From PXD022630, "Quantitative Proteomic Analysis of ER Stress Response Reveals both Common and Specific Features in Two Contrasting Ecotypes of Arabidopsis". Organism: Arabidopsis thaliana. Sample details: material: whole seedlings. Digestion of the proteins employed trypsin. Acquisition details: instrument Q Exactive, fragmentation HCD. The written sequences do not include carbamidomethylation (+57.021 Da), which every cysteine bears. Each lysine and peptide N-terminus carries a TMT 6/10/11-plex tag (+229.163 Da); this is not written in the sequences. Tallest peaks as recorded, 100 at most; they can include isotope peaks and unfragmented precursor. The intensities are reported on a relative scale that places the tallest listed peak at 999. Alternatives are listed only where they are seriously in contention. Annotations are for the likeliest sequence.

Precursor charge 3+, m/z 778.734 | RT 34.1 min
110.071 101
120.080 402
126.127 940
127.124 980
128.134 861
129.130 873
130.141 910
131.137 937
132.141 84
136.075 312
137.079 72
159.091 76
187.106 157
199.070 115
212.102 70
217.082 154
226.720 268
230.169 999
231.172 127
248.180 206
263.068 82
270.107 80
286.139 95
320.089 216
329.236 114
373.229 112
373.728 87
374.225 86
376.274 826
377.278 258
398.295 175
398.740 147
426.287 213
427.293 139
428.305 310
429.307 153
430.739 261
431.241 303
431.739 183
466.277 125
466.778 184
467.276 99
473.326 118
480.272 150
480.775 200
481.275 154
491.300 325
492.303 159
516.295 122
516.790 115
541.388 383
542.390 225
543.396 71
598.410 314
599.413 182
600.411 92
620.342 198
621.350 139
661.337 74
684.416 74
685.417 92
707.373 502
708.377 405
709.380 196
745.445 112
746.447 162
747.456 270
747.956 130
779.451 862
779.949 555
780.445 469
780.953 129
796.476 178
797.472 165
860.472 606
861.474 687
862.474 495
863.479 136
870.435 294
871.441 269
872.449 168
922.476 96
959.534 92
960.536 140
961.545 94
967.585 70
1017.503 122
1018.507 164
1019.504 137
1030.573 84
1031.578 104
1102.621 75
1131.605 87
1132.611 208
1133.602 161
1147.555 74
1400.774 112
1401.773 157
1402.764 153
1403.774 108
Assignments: Imm-F = 120.080, reporter = 126.127, reporter = 127.124, reporter = 128.134, reporter = 129.130, reporter = 130.141, reporter = 131.137, reporter isotope = 132.141, Imm-Y = 136.075, Imm-Y isotope = 137.079, whole tag = 230.169, whole tag isotope = 231.172, internal-DVA = 286.139, internal-GM[+15.9949]D = 320.089, b1 = 329.236, y1 = 376.274, y1 isotope = 377.278, b2 = 428.305, b2 isotope = 429.307, y2 = 491.300, y2 isotope = 492.303, b3 = 541.388, b3 isotope = 542.390, b3 2nd isotope = 543.396, b4 = 598.410, b4 isotope = 599.413, b4 2nd isotope = 600.411, y3 = 620.342, y3 isotope = 621.350, y4 = 707.373, y4 isotope = 708.377, y4 2nd isotope = 709.380, b5 = 745.445, b6-CH4SO = 796.476, b6-CH4SO isotope = 797.472, b6 = 860.472, y5 = 870.435, y5 isotope = 871.441, y5 2nd isotope = 872.449, b7 = 959.534, y6 = 1017.503, b8 = 1030.573, b8 isotope = 1031.578
Call: VVIGM[+15.9949]DVAASEFYSEDK (very strong, 99%)
Chemical formula: C98[13C]8H166N20[15N]2O34S
Theoretical neutral mass: 2333.1867 Da
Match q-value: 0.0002
Neutral mass: 2333.180 Da
Order taken from the database: A9-E11